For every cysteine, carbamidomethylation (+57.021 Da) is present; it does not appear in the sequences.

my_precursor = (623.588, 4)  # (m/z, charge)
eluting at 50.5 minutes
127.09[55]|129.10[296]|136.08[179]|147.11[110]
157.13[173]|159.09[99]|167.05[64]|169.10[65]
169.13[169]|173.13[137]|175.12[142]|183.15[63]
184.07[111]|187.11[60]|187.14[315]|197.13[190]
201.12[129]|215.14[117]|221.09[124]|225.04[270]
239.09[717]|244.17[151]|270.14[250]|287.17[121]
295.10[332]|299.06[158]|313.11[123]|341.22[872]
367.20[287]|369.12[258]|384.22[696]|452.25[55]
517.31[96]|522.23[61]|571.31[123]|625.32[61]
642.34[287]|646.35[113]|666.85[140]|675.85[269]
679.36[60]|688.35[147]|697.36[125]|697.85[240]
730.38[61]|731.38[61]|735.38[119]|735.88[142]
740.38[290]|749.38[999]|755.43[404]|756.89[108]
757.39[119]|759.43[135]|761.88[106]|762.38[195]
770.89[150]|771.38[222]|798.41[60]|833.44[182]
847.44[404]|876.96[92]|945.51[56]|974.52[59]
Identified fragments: 341.22 = y3 | 755.43 = y7 | 129.10 = y1-H2O | 642.34 = y6 | 771.38 = b12^2 13C | 762.38 = b12-NH3^2 | 244.17 = y2 | 770.89 = b12^2 | 688.35 = b11-H2O^2 | 697.36 = b11^2 | 571.31 = y5 | 147.11 = y1 | 761.88 = b12-H2O^2 | 159.09 = imm(W) | 625.32 = b9^2 | 452.25 = y4-H2O | 127.09 = b2-NH3^2
Candidates:
1) LRDK[+43.0058]QWHLEGSFPVLATEPPK, less likely
2) [+43.0058]-LRDKQWHLEGSFPVLATEPPK, less likely

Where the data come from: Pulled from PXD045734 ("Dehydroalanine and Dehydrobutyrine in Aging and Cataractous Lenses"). Organism of origin: Homo sapiens. Recorded for this sample: material: lens fiber cells; extract: urea-insoluble fraction; lens region: cortex. enzyme=trypsin. Mass spectrometer: Q Exactive. Fragmentation method: HCD.